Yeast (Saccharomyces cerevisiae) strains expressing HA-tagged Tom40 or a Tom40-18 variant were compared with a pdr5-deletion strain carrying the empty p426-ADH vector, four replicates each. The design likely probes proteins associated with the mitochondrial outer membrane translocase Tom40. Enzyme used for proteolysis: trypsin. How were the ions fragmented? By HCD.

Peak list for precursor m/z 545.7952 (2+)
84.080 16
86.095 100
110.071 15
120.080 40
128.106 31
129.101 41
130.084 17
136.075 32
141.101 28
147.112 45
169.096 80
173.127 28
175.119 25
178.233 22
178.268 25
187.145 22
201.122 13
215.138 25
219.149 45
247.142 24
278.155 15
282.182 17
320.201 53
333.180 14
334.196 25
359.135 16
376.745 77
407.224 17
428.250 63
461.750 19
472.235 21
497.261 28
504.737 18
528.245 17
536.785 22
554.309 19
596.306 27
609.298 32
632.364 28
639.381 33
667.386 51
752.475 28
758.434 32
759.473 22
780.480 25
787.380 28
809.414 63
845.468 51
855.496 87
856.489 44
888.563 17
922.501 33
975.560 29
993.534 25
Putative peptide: PAITVHGHMK
Conf.: 99%
Explained intensity: 36%; Bond coverage: 7 of 9; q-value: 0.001; Peptide ends: one end was not made by the enzyme; Residues the ladder does not order: T4-V5, G7-H8
Marked peaks:
84.080 16 imm K-NH3
86.095 100 imm L/I
110.071 15 imm H
120.080 40 none
128.106 31 none
129.101 41 y1-H2O
130.084 17 y1-NH3
136.075 32 none
141.101 28 a2
147.112 45 y1
169.096 80 b2
173.127 28 none
175.119 25 none
178.233 22 none
178.268 25 none
187.145 22 none
201.122 13 none
215.138 25 none
219.149 45 none
247.142 24 none
278.155 15 y2
282.182 17 b3
320.201 53 none
333.180 14 none
334.196 25 none
359.135 16 none
376.745 77 none
407.224 17 b8^2+
428.250 63 none
461.750 19 y8^2+
472.235 21 y4
497.261 28 y9^2+
504.737 18 none
528.245 17 none
536.785 22 precursor-H2O^2+
554.309 19 none
596.306 27 none
609.298 32 y5
632.364 28 none
639.381 33 none
667.386 51 none
752.475 28 none
758.434 32 none
759.473 22 none
780.480 25 none
787.380 28 none
809.414 63 y7
845.468 51 none
855.496 87 none
856.489 44 none
888.563 17 none
922.501 33 y8
975.560 29 none
993.534 25 y9